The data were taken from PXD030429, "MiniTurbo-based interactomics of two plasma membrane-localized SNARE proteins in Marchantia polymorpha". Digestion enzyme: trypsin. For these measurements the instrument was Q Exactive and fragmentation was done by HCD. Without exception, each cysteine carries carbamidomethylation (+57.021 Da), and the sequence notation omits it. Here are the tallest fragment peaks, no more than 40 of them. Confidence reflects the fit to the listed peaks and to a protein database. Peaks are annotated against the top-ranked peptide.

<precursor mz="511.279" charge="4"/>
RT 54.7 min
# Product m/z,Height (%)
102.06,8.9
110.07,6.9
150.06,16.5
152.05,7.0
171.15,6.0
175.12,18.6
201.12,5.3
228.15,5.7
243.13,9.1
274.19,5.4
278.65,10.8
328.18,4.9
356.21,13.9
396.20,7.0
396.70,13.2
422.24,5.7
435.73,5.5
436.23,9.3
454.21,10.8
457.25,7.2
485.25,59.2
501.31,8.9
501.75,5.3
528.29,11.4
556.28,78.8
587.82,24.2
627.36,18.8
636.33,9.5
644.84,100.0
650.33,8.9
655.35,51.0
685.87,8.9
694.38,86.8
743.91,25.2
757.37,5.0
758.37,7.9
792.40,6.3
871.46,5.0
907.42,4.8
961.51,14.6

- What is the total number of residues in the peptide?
  Length: 18 residues.

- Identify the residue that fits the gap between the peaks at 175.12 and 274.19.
  Delta = 99.07; match: valine (V) (residue mass 99.07).

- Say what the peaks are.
  102.06 imm E | 175.12 y1 | 228.15 b2 | 243.13 b4^2 | 274.19 y2 | 278.65 b5^2 | 328.18 NGR internal | 356.21 b3 | 457.25 a4 | 485.25 b4 | 501.31 y4 | 528.29 a5 | 556.28 b5 | 587.82 y10^2 | 627.36 a6 | 636.33 y11-17^2 | 644.84 y11^2 | 655.35 b6 | 685.87 y12-17^2 | 694.38 y12^2 | 743.91 y13^2 | 961.51 y8

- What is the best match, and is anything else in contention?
  RAQEAVVNGRPFSENLVR
P(correct): 0.99
Other contenders: none in contention

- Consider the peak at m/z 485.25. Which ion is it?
  The annotation at m/z 485.25 is b4, which stands for the first 4 residues (RAQE), charge 1+.

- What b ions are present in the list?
  b2, b3, b4, b5 and b6.